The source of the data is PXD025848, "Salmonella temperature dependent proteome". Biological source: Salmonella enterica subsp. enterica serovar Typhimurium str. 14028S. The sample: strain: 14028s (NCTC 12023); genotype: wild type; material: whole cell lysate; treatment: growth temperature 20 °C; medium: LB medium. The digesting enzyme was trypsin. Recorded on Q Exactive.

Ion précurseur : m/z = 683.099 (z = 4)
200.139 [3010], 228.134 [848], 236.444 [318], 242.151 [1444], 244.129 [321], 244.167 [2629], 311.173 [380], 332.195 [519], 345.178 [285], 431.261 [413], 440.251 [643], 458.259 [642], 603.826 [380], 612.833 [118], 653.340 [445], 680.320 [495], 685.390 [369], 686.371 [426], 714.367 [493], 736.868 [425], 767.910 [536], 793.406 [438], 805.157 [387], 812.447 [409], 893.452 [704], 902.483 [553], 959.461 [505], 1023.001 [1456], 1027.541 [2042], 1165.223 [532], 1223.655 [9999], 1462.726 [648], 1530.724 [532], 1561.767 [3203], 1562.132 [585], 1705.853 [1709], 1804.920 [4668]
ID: NIDTKLPN[Deamidated]GANYGFPVNTMHIVANK - 75% / NIDTKLPNGAN[Deamidated]YGFPVNTMHIVANK - 15%
These differ only in where the modification sits.
Measured neutral mass: 2728.367 Da
Ions assigned (first sequence): a2 200.139 | b2 228.134 | y2-NH3 244.129 | internal PVN 311.173 | y3 332.195 | internal DTK 345.178 | y4 431.261 | internal IDTK 458.259 | y11-NH3++ 603.826 | b13++ 680.320 | b6 685.390 | y13++ 714.367 | y7 812.447 | b18++ 959.461 | y19++ 1023.001 | y9 1027.541 | y11 1223.655